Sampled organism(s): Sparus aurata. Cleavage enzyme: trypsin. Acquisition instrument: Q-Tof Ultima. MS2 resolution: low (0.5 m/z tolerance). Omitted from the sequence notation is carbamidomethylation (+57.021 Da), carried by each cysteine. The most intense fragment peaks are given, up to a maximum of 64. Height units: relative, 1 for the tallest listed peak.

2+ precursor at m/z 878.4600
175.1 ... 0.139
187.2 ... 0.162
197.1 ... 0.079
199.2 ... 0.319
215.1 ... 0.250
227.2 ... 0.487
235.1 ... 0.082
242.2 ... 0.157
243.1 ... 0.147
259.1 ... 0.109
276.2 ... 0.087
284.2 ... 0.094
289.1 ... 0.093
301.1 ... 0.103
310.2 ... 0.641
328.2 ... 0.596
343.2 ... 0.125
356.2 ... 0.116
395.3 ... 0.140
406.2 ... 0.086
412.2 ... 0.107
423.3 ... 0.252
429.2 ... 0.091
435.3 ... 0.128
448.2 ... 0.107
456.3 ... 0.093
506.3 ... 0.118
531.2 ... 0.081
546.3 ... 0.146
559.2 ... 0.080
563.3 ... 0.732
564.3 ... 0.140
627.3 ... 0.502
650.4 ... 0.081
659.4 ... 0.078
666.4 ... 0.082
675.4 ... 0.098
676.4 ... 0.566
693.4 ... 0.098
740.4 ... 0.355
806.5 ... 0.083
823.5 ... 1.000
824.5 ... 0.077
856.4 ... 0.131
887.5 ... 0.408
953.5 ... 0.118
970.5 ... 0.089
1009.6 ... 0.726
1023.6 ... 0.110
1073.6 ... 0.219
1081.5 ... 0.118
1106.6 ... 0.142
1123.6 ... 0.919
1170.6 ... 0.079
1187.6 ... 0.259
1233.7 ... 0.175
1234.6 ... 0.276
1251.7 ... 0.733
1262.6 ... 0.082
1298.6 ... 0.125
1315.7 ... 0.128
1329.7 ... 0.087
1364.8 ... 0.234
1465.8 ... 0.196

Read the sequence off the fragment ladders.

For the precursor at m/z 878.4600 in charge state 2+, the neutral mass is 1754.905 Da.

y series, read from the C-terminus, starting from water plus a proton (19.018):
y1 175.1: +156.1 = R
y2 276.2: +101.1 = T
y3 423.3: +147.1 = F
y5 627.3: +204.0 = tentatively F + G, or G + M(+15.99), order unknown
y6 740.4: +113.1 = L/I
y7 887.5: +147.1 = F
y8 1073.6: +186.1 = W
y9 1187.6: +114.0 = N
y10 1315.7: +128.1 = K/Q
Beyond the last y ion, up to the whole peptide (MH+): 440.2 = residues left unassigned

In the b series, reading runs from the N-terminus and begins at a proton (1.007):
b2 227.2: +226.2 = tentatively E + P, or L/I + L/I, order unknown
b3 328.2: +101.0 = T

From b 328.2, y 1315.7 and the neutral mass: 113.0 = L/I

Sequence with mass gaps: [gap 226.2]TL(K/Q)NWFL[gap 204.0]FTR. L stands for leucine or isoleucine, which have the same mass.

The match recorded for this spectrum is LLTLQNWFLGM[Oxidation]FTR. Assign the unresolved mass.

Gap 226.2 -> LL (226.168)
Gap 204.0 -> GM[Oxidation] (204.057)
The whole peptide comes to 1754.918 Da, against 1754.905 measured.

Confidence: 0.99
Labelled peaks: 175.1 [y1+]; 276.2 [y2+]; 423.3 [y3+]; 627.3 [y5+]; 740.4 [y6+]; 887.5 [y7+]; 1073.6 [y8+]; 1187.6 [y9+]; 1315.7 [y10+]; 227.2 [b2+]; 328.2 [b3+]; 259.1 [y2-NH3+]; 406.2 [y3-NH3+]; 1170.6 [y9-NH3+]; 1298.6 [y10-NH3+]; 310.2 [b3-H2O+]; 666.4 [b6-NH3+]; 199.2 [a2+]